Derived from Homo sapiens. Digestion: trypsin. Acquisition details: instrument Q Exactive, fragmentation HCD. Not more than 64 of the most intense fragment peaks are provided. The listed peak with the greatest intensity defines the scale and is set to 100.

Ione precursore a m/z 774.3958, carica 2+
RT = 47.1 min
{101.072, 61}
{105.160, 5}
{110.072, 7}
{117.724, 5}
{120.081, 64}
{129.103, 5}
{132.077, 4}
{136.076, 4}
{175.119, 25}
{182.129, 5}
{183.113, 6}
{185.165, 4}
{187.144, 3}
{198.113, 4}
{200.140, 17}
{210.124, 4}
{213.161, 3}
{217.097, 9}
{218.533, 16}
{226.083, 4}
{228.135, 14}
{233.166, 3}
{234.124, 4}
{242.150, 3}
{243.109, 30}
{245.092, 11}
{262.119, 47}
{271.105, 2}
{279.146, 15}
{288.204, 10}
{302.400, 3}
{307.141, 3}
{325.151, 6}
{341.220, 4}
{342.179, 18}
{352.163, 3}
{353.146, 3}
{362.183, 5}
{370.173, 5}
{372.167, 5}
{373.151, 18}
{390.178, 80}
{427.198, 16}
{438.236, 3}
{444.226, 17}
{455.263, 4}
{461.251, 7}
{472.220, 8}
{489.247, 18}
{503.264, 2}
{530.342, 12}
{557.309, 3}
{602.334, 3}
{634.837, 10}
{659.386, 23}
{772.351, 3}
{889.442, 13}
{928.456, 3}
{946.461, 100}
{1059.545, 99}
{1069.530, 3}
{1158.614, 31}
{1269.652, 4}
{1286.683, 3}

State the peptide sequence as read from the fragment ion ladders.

The precursor ion at m/z 774.3958 carries charge 2+, so its neutral mass is 1546.777 Da.

y series (read from the C-terminus; start 19.018, water plus a proton):
y1 175.119: +156.101 = R
y2 288.204: +113.085 = L/I
y? 530.342: +242.138 = a gap, perhaps E + L/I, or K + N
y? 659.386: +129.044 = E
y? 889.442: +230.056 = maybe D + D
y? 946.461: +57.019 = G
y? 1059.545: +113.084 = L/I
y? 1158.614: +99.069 = V
y? 1286.683: +128.069 = Q
Final y -> MH+: 261.10 = a gap, perhaps F + N

b ladder, starting at 1.007 for a proton, read from the N-terminus:
b2 262.119: +261.112 = a gap, perhaps F + N
b3 390.178: +128.059 = Q
b4 489.247: +99.069 = V
b5 602.334: +113.087 = L/I

Result: [261.112 Da]QVLG[230.056 Da]E[242.138 Da]LR, incomplete where a mass is shown. L = Leu or Ile.

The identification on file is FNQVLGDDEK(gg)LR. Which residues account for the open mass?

261.112 = FN (calculated 261.111)
230.056 = DD (calculated 230.054)
242.138 = K(gg) (calculated 242.138)
The peptide's calculated mass is 1546.774 Da.

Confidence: 99%
Fragment assignments: y1 (175.119); y2 (288.204); y3 (530.342); y4 (659.386); y6 (889.442); y7 (946.461); y8 (1059.545); y9 (1158.614); y10 (1286.683); b2 (262.119); b3 (390.178); b4 (489.247); b5 (602.334); y7-18 (928.456); y10-17 (1269.652); y10-18^2+ (634.837); b2-17 (245.092); b3-18 (372.167); b3-17 (373.151); b4-17 (472.220); a2 (234.124); a3 (362.183); a4 (461.251); int VL-28 (185.165); int QV-28 (200.140); int VL (213.161); int QV (228.135); int NQ (243.109); int QVL (341.220); int NQV (342.179); int NQVL (455.263); imm. Q (101.072); imm. F (120.081)